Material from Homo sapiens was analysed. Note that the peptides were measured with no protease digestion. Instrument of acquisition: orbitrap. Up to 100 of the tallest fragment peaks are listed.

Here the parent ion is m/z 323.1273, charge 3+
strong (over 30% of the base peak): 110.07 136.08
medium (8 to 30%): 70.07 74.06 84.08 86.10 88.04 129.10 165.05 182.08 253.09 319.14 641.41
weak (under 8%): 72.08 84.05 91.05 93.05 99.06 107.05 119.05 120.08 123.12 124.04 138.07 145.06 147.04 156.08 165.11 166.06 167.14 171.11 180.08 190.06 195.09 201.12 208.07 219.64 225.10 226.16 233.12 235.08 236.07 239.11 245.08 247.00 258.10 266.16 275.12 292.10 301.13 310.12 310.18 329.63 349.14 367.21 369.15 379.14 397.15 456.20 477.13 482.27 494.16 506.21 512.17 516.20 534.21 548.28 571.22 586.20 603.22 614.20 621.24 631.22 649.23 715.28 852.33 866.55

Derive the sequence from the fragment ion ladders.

Precursor record: m/z 323.1273 | charge 3+ | neutral mass 966.360 Da.

Beginning at water plus a proton (19.018), read the y ions from the C-terminus:
y1 182.08: +163.06 = Y
y2 319.14: +137.06 = H
y3 456.20: +137.06 = H
y 715.28: +259.08 = a gap, perhaps M + Q
y 852.33: +137.05 = H
Difference between MH+ and the last y ion: 115.04 = D

Here is the b series, read from the N-terminus and starting from a proton (1.007):
b2 253.09: +252.08 = a gap, perhaps D + H
b3 310.12: +57.03 = G
b4 397.15: +87.03 = S
b5 512.17: +115.02 = D
b6 649.23: +137.06 = H
Final b -> MH+ less water: 300.13 = a gap, perhaps H + Y, or N + W

This spectrum was matched to DHGSDHHY, which has a computed mass of 966.358 Da.

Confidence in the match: 99%
Fragment assignments:
* 88.04 = a(1)
* 110.07 = imm H
* 136.08 = imm Y
* 145.06 = internal GS
* 182.08 = y(1)
* 195.09 = internal HG
* 225.10 = a(2)
* 235.08 = b(2)-H2O
* 253.09 = b(2)
* 275.12 = internal HH
* 292.10 = b(3)-H2O
* 301.13 = y(2)-H2O
* 310.12 = b(3)
* 319.14 = y(2)
* 329.63 = y(5)^2
* 349.14 = y(6)-H2O^2
* 369.15 = a(4)
* 379.14 = b(4)-H2O
* 397.15 = b(4)
* 456.20 = y(3)
* 494.16 = b(5)-H2O
* 512.17 = b(5)
* 621.24 = a(6)
* 631.22 = b(6)-H2O
* 649.23 = b(6)
* 715.28 = y(6)
* 852.33 = y(7)